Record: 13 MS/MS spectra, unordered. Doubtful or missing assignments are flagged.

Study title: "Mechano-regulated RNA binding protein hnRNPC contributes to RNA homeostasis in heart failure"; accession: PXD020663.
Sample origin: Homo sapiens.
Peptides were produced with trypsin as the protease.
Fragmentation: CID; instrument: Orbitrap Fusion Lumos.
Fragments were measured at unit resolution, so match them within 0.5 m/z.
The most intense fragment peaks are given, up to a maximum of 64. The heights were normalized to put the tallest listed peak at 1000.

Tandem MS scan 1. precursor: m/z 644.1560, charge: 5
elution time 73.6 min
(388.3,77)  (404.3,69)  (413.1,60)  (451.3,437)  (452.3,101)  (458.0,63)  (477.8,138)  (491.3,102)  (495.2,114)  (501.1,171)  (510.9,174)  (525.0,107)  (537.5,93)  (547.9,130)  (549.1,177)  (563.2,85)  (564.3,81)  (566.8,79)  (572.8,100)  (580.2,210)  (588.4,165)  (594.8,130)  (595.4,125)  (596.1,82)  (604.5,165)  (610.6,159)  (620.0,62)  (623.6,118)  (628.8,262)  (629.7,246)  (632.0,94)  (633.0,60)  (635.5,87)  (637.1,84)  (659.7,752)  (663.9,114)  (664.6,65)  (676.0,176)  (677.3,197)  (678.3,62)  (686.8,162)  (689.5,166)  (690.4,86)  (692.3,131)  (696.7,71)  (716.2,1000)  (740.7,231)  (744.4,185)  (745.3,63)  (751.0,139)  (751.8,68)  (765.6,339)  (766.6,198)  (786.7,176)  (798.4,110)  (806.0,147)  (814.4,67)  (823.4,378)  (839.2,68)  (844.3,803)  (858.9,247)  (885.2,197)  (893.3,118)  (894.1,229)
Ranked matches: {"[+304.2071]-VSWFK[+304.2071]DEADVLEDDRTHIK[+304.2071] isolated at M+1": "very strong"}
Calculated monoisotopic mass: 3214.7444 Da
Matched intensity: 41%
Organism: Homo sapiens
Annotation: y1 (451.3), y8++ (659.7), y9++ (716.2), y10++ (765.6), y11++ (823.4), b1 (404.3), b2 (491.3), b3 (677.3), b7++ (751.0), b8++ (786.7), b9++ (844.3), y1 13C (452.3), b3 13C (678.3)

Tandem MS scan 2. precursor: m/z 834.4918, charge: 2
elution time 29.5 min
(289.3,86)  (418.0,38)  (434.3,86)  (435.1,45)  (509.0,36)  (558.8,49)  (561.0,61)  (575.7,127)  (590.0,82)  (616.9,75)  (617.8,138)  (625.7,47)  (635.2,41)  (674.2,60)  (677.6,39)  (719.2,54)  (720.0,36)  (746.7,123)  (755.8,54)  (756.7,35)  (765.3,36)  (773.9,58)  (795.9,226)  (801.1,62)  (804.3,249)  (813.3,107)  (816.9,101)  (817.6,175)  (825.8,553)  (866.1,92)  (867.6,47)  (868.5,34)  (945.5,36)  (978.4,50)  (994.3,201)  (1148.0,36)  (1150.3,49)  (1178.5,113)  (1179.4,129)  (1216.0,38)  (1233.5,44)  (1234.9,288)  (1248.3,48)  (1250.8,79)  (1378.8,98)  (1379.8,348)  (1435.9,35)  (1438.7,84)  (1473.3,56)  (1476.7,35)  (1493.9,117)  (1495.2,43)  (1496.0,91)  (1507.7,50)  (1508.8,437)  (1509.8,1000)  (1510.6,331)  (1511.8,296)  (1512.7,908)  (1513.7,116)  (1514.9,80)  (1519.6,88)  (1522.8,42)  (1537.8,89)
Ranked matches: {"[+304.2071]-EK[+304.2071]QLAAENR isolated at M+1": "very strong"}
Calculated monoisotopic mass: 1665.9659 Da
Matched intensity: 17%
Organism: Homo sapiens
Annotation: y3 (418.0), y7 (801.1), y8 (1233.5), b1 (434.3), b2 (866.1), b3 (994.3), b5 (1178.5), b7 (1378.8), b8++ (746.7), precursor-NH3++ (825.8)

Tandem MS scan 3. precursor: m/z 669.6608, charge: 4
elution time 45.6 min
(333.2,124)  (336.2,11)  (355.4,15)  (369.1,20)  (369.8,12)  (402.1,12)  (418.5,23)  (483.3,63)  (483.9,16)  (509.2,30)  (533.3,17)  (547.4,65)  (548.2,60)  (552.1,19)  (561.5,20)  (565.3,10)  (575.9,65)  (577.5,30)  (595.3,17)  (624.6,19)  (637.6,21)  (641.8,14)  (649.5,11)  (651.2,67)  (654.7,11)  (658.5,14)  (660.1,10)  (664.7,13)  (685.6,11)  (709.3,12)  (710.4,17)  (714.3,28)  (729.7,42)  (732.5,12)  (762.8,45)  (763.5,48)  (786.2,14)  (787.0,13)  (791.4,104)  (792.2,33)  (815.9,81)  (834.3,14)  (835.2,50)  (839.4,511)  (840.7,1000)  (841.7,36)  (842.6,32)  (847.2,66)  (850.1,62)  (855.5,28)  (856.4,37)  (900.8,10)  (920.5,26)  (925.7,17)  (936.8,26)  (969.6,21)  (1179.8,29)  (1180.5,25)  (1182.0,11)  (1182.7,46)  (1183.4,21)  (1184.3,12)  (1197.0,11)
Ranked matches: {"[+304.2071]-K[+304.2071]VEQGPPGGIGTAAVRPK[+304.2071] isolated at M+1": "very strong"}
Calculated monoisotopic mass: 2673.6112 Da
Matched intensity: 12%
Organism: Homo sapiens
Annotation: y10++ (637.6), y14++ (791.4), y15++ (855.5), y17++ (969.6), b3++ (483.3), b4++ (547.4), b5++ (575.9), b14++ (936.8)

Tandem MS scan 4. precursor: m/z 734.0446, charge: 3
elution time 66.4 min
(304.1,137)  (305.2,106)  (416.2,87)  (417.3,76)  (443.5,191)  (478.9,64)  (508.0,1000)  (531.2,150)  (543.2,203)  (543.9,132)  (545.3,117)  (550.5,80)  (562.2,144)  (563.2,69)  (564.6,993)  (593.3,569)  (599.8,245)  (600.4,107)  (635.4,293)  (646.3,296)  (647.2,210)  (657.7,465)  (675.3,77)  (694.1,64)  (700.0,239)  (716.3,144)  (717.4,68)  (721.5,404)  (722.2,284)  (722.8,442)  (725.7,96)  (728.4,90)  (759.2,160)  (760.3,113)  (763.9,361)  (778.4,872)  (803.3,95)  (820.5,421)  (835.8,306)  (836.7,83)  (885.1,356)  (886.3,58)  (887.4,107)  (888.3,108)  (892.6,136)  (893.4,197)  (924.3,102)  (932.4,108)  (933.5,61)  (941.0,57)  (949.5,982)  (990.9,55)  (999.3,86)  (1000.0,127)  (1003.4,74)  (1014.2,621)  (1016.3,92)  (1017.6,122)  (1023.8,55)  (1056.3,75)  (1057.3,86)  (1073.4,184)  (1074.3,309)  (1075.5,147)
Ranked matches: {"[+304.2071]-HADSVAELGEQIDN[+0.9840]LQR": "moderate", "[+304.2071]-HADSVAELGEQIDNLQ[+0.9840]R": "very weak"}
Same sequence; the site is what is uncertain.
Annotation under the best match: y3 (416.2), y4 (531.2), y5 (646.3), y6 (759.2), y7 (887.4), y8 (1016.3), y9 (1073.4), y12++ (694.1), b6 (885.1), b7 (1014.2), b8++ (564.6), b10++ (657.7), b11++ (721.5), b13++ (835.8), b14++ (892.6), b15++ (949.5), y9-NH3 (1056.3)

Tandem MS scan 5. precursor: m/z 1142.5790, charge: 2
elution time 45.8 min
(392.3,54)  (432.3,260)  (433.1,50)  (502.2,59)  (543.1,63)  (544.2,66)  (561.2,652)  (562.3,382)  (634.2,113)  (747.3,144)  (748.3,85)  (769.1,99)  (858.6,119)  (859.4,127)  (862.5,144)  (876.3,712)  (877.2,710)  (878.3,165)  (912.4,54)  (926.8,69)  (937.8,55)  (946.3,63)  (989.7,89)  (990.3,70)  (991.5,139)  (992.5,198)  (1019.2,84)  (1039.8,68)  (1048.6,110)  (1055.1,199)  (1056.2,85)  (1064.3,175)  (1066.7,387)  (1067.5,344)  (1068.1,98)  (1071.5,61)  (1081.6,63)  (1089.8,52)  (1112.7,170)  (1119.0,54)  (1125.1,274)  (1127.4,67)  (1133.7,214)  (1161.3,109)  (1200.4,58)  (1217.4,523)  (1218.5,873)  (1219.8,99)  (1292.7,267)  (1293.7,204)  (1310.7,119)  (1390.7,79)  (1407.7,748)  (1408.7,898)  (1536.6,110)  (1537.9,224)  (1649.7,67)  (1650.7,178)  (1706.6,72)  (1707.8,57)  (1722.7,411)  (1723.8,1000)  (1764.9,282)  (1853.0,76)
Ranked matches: {"[+304.2071]-SQNK[+304.2071]PEDEADEWAR isolated at M+1": "very strong"}
Calculated monoisotopic mass: 2282.1424 Da
Matched intensity: 42%
Organism: Homo sapiens
Annotation: y3 (432.3), y4 (561.2), y6 (747.3), y7 (876.3), y8 (991.5), y10 (1217.4), y11 (1649.7), y13++ (946.3), b1 (392.3), b3 (634.2), b4 (1066.7), b6 (1292.7), b7 (1407.7), b8 (1536.6), b8++ (769.1), b10 (1722.7), b13++ (1055.1), y4-H2O (543.1), y4-NH3 (544.2), y10-NH3 (1200.4), b2-H2O (502.2), b4-H2O (1048.6), b7-NH3 (1390.7), y3 13C (433.1), y6 13C (748.3), b6 13C (1293.7)

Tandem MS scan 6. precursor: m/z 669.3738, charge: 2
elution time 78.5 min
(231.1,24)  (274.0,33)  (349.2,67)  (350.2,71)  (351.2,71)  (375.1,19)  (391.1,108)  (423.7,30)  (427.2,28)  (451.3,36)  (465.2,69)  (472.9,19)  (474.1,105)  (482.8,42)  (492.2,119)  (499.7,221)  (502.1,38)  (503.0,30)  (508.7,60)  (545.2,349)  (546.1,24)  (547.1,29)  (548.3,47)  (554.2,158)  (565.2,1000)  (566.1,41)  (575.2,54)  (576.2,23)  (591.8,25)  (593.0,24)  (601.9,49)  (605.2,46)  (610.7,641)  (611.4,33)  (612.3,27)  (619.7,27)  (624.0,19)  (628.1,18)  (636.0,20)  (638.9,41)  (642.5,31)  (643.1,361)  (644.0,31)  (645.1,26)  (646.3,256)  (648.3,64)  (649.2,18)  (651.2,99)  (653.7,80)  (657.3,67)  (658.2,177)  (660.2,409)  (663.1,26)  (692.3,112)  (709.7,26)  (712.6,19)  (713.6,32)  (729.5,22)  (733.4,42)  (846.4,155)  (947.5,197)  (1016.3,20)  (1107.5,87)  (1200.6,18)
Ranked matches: {"[+304.2071]-NQVSLTC[+57.0215]LV": "very strong"}
Calculated monoisotopic mass: 1336.7345 Da
Matched intensity: 27%
Annotation: y2 (231.1), y3 (391.1), y4 (492.2), y5 (605.2), y6 (692.3), b2 (547.1), b3 (646.3), b4 (733.4), b5 (846.4), b6 (947.5), b7 (1107.5), y4-H2O (474.1), precursor-H2O++ (660.2)

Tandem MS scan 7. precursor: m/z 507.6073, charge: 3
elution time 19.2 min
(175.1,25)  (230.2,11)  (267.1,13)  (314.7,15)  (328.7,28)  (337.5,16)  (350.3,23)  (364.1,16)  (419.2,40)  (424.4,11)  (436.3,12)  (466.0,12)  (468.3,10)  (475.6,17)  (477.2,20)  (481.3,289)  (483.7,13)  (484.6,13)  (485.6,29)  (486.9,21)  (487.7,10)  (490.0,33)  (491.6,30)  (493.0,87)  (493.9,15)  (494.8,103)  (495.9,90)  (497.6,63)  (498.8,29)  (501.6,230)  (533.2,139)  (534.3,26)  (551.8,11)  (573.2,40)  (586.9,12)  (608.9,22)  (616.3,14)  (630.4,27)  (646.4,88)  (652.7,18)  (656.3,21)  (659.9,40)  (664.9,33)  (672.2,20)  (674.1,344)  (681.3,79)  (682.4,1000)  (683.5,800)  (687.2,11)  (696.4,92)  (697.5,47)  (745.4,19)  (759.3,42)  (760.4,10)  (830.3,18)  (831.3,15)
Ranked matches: {"[+304.2071]-GGPGTASRPSSSR": "very strong"}
Calculated monoisotopic mass: 1519.8028 Da
Matched intensity: 26%
Organism: Homo sapiens
Annotation: y5 (533.2), b2 (419.2), b4 (573.2), b8++ (494.8), b11++ (630.4), y7-NH3 (759.3), b5-H2O (656.3), b12-H2O++ (664.9), a5 (646.4), b12++ or b5 (674.1), precursor-H2O+++ (501.6), y5 13C (534.3), y7-NH3 13C (760.4)

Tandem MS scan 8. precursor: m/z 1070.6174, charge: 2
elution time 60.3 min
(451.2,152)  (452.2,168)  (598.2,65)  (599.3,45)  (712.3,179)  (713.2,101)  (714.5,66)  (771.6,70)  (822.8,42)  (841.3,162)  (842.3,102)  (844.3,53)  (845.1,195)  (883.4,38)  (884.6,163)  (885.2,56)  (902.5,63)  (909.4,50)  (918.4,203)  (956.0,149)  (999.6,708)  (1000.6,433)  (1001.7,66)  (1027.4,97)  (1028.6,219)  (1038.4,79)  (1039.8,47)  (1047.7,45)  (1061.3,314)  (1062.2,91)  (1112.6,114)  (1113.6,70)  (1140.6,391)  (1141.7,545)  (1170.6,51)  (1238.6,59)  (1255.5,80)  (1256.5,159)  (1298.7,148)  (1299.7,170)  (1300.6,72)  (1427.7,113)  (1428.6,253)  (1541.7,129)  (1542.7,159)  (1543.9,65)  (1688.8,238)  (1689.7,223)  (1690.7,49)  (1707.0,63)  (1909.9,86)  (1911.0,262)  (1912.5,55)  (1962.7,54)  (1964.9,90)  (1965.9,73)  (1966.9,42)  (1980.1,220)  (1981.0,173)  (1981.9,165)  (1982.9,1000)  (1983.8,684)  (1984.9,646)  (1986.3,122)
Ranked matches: {"[+304.2071]-FK[+304.2071]DLGEENFK[+304.2071] isolated at M+1": "very strong"}
Calculated monoisotopic mass: 2138.2193 Da
Matched intensity: 44%
Organism: Homo sapiens
Annotation: y1 (451.2), y2 (598.2), y3 (712.3), y4 (841.3), y6 (1027.4), y7 (1140.6), y8 (1255.5), b1 (452.2), b2 (884.6), b3 (999.6), b4 (1112.6), b6 (1298.7), b7 (1427.7), b7++ (714.5), b8 (1541.7), b8++ (771.6), b9 (1688.8), y8-NH3 (1238.6), a5 (1141.7), precursor-H2O++ (1061.3), y3 13C (713.2), y4 13C (842.3), b3 13C (1000.6), b4 13C (1113.6), b9 13C (1689.7)

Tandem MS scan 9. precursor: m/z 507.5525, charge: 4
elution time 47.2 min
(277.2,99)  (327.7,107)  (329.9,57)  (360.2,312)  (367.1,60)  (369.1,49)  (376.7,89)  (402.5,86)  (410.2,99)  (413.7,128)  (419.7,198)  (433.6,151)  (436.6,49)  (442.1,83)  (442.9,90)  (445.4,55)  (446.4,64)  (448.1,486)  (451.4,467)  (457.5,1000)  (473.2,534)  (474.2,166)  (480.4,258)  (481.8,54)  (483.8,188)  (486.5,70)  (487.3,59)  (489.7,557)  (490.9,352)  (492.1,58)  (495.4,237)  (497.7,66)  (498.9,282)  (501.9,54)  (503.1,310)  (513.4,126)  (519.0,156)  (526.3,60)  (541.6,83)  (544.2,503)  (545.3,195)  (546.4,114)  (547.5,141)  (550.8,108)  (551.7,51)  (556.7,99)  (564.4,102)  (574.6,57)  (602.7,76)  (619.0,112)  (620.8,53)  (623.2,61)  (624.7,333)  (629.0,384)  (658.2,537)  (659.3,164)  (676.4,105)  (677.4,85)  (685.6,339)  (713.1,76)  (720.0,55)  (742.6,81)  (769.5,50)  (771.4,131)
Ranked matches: {"K[+304.2071]K[+304.2071]DFELNALNAR": "weak", "[+304.2071]-KK[+304.2071]DFELNALNAR": "weak"}
Same sequence; the site is what is uncertain.
Organism: Homo sapiens
Annotation under the best match: y3 (360.2), y4 (473.2), y5 (544.2), y6 (658.2), y7 (771.4), b4++ (564.4), b5++ (629.0), b6++ (685.6), b6+++ (457.5), b7++ (742.6), b6-H2O++ (676.4), precursor-H2O++++ (503.1), y4 13C (474.2), y5 13C (545.3), y6 13C (659.3)

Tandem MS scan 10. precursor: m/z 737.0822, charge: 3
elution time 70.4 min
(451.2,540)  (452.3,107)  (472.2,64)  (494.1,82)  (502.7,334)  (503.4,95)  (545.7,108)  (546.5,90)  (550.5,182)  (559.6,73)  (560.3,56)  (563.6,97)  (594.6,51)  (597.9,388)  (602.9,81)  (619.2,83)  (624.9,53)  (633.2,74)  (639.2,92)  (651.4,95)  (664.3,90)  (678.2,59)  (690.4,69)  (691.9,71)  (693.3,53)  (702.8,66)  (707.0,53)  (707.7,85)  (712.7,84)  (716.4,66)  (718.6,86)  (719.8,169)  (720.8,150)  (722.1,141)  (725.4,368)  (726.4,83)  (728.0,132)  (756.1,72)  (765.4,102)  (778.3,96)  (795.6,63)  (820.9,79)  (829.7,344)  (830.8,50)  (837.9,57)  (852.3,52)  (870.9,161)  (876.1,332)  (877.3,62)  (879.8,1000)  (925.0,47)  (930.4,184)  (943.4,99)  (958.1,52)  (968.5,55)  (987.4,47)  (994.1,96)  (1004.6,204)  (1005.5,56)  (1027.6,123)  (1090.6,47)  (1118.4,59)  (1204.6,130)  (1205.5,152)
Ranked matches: {"[+304.2071]-SLNPINFNPENNVK[+304.2071] isolated at M+1": "very strong"}
Calculated monoisotopic mass: 2207.2196 Da
Matched intensity: 48%
Organism: Homo sapiens
Annotation: y1 (451.2), y2 (550.5), y3 (664.3), y4 (778.3), y6 (1004.6), y6++ (502.7), y8++ (633.2), y9++ (690.4), y11++ (795.6), b3 (619.2), b4 (716.4), b6 (943.4), b7 (1090.6), b7++ (545.7), b8 (1204.6), b8++ (602.9), b9++ (651.4), b13++ (879.8), y6-NH3 (987.4), b12-H2O++ (820.9), b12++ or b5 (829.7), y1 13C (452.3), y6 13C (1005.5)

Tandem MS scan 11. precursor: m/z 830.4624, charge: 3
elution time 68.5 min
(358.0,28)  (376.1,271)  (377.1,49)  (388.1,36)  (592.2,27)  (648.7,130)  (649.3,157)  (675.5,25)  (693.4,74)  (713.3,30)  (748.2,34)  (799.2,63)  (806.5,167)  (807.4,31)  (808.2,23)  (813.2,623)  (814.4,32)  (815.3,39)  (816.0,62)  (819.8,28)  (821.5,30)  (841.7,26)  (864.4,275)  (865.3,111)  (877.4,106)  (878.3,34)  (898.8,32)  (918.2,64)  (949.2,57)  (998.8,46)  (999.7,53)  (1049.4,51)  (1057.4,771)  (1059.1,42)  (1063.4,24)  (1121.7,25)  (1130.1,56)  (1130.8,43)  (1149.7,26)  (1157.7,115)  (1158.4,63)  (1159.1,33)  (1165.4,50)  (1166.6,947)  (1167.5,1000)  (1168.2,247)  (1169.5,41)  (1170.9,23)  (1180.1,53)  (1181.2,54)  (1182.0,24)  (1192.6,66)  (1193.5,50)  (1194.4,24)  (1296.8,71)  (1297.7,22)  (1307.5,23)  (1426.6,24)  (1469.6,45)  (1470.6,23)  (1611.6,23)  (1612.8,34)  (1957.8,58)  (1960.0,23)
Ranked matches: {"[+304.2071]-STVTLAWEK[+304.2071]PLYDGGSR isolated at M+1": "very strong"}
Calculated monoisotopic mass: 2487.3619 Da
Matched intensity: 48%
Organism: Homo sapiens
Annotation: y4 (376.1), y8 (864.4), y9 (1296.8), y9++ (649.3), y10++ (713.3), y11 (1611.6), y14++ (949.2), y15++ (998.8), b3 (592.2), b4 (693.4), b6 (877.4), b7 (1063.4), b8 (1192.6), b9++ (813.2), b11++ (918.2), b12++ (999.7), b13++ (1057.4), b16++ (1157.7), y4-H2O (358.0), b5 or y11++ (806.5), y4 13C (377.1), y8 13C (865.3), b6 13C (878.3), b8 13C (1193.5), y9 13C (1297.7)

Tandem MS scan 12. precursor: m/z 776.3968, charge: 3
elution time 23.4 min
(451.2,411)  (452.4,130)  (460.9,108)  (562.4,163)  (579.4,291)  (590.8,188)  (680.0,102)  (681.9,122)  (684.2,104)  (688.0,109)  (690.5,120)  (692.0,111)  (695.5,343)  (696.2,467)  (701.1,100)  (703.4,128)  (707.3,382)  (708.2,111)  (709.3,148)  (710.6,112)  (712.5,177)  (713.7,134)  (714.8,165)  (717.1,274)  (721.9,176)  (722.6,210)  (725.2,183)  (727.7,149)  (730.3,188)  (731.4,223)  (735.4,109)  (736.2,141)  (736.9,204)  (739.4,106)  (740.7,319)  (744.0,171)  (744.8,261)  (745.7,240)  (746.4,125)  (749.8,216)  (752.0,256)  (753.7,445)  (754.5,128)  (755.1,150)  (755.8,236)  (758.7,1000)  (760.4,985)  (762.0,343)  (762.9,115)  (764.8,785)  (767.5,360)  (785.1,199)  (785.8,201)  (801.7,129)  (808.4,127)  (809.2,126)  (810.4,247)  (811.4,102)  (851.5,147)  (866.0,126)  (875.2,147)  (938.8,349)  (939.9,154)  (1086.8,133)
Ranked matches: {"[+304.2071]-QSHQEC[+57.0215]STQQTQQK[+304.2071] isolated at M+1": "weak"}
Annotation: y1 (451.2), y2 (579.4), y3 (707.3), y4 (808.4), b9++ (696.2), b11++ (810.4), b13++ (938.8), y3 13C (708.2)

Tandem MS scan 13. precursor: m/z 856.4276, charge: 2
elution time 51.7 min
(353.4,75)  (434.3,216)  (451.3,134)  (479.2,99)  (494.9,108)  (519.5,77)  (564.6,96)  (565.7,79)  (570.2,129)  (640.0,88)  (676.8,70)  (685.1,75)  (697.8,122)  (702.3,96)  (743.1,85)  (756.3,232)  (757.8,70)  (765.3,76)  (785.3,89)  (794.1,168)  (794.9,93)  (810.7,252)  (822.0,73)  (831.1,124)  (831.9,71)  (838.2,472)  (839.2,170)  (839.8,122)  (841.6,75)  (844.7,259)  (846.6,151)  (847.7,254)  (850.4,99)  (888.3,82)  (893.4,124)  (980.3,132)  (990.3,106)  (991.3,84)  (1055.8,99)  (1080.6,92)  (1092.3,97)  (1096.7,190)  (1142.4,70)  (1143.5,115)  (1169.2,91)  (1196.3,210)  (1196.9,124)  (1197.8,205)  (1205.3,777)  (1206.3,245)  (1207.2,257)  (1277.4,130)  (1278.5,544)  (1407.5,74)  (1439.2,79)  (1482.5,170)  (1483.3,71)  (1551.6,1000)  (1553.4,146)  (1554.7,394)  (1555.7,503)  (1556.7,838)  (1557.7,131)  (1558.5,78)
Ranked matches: {"[+304.2071]-EWTC[+57.0215]SSSPSLPR isolated at M+1": "weak"}
Annotation: y9 (990.3), y11 (1277.4), b1 (434.3), b7 (1142.4), y9 13C (991.3)